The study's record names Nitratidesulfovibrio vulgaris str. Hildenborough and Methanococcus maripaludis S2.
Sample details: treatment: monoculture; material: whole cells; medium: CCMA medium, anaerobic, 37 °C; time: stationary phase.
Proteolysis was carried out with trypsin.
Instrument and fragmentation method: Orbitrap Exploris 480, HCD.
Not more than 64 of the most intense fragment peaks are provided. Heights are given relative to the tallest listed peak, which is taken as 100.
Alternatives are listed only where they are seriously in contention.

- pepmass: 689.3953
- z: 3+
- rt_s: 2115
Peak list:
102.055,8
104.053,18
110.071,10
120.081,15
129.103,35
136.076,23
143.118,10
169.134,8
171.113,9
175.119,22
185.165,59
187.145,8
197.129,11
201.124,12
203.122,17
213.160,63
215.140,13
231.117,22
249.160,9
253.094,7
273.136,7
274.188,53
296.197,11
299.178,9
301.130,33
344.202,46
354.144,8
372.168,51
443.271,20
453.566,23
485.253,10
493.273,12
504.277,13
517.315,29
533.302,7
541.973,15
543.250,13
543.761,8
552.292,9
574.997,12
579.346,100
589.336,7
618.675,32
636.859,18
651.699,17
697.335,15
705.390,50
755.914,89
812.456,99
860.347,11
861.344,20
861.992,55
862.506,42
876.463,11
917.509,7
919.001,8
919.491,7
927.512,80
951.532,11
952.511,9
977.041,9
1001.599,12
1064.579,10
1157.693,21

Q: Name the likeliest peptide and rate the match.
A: IVMVITHDPVLALMTTRR (99%)

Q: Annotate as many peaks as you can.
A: [(579.35, "y(10)²⁺"), (812.46, "y(14)²⁺"), (755.91, "y(13)²⁺"), (927.51, "y(16)²⁺"), (213.16, "b(2)"), (185.17, "a(2)"), (861.99, "y(15)²⁺"), (705.39, "y(12)²⁺"), (344.20, "b(3)"), (618.68, "y(16)³⁺"), (175.12, "y(1)"), (231.12, "internal-VM"), (1157.69, "y(10)"), (443.27, "b(4)"), (104.05, "immonium M"), (636.86, "y(11)²⁺"), (203.12, "internal-VM-CO"), (651.70, "y(17)³⁺"), (215.14, "internal-IT"), (575.00, "y(15)³⁺"), (197.13, "internal-PV"), (110.07, "immonium H"), (977.04, "y(17)²⁺"), (919.00, "y(16)-NH3²⁺"), (354.14, "internal-THD"), (169.13, "internal-PV-CO"), (187.15, "internal-IT-CO"), (253.09, "internal-HD")]